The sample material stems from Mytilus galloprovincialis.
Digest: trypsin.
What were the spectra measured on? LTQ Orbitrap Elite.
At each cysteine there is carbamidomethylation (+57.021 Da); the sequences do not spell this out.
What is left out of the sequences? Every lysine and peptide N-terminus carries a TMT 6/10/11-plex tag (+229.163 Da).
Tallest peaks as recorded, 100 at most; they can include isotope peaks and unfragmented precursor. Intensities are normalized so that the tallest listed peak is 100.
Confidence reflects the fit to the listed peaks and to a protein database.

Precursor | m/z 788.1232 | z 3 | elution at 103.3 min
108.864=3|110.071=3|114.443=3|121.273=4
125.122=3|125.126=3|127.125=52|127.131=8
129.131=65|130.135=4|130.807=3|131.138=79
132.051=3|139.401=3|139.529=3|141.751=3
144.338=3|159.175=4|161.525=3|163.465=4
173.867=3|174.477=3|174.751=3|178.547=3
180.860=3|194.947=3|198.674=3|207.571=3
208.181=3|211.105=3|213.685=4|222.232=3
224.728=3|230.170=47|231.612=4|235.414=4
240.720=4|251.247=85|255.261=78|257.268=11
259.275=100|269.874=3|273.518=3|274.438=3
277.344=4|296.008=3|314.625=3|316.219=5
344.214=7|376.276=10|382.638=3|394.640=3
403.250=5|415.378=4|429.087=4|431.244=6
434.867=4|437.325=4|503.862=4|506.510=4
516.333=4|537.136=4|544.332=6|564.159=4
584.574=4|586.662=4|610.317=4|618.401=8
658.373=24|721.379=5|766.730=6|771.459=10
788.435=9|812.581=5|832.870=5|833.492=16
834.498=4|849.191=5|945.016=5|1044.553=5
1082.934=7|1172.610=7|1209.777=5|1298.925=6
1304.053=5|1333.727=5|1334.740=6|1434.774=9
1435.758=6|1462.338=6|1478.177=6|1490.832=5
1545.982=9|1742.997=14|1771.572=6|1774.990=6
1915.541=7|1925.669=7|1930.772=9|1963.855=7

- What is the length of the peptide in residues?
  Residues: 15.

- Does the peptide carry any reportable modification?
  No, none.

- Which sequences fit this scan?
  NSLNLTGNEKSQLEK
Match confidence: 0.99

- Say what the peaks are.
  y1 = 376.276 | y3 = 618.401 | y5 = 833.492 | b1 = 344.214 | b2 = 431.244 | b3 = 544.332 | b4 = 658.373 | b5 = 771.459 | b9 = 1172.610 | a1 = 316.219 | a2 = 403.250 | a3 = 516.333 | cleaved tag = 230.170 | tag reporter = 127.125 | tag reporter = 127.131 | tag reporter = 129.131 | tag reporter = 130.135 | tag reporter = 131.138 | y5 iso1 = 834.498